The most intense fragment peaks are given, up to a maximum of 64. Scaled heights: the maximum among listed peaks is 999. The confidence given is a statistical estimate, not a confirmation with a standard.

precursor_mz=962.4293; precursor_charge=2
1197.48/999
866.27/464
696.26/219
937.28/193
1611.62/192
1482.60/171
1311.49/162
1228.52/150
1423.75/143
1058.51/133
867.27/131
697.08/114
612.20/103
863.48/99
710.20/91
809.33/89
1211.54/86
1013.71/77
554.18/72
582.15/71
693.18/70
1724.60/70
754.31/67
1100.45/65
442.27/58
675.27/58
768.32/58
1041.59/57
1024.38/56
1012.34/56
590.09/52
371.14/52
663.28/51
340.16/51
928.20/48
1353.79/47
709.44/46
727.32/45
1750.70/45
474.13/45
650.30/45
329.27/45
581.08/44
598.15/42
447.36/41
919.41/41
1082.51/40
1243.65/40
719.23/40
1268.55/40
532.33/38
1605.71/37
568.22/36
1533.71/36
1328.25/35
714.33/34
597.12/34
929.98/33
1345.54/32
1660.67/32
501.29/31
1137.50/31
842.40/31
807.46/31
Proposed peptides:
* AQIEGNNPYAGIDC[+57.0215]MDR (prob. 0.99)
Modifications: carbamidomethylation on C14
Calculated mass: 1922.8251 Da
Explained intensity: 63%
Cleavages seen: 11 of 16
Protein's organism: Leishmania donovani
Order taken from the database: A1-Q2, G5-N6, C14-R17
Matched peaks:
442.27: b4
581.08: y4
696.26: y5
697.08: y5 iso1
709.44: b7-H2O
710.20: b7-NH3
727.32: b7
807.46: b8-NH3
809.33: y6
866.27: y7
867.27: y7 iso1
919.41: y8-H2O
937.28: y8
1058.51: b10
1082.51: y9-H2O
1100.45: y9
1197.48: y10
1211.54: b12-NH3
1228.52: b12
1311.49: y11
1482.60: y13
1611.62: y14
1724.60: y15

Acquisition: Organism(s): Leishmania donovani. Sample conditions: strain: HU3; material: promastigote cells; time: mid-logarithmic growth phase; medium: RPMI with 10% fetal bovine serum and hemin. Protease: trypsin. The spectra were recorded on LTQ Orbitrap Velos. Fragment m/z values are accurate only to about 0.5.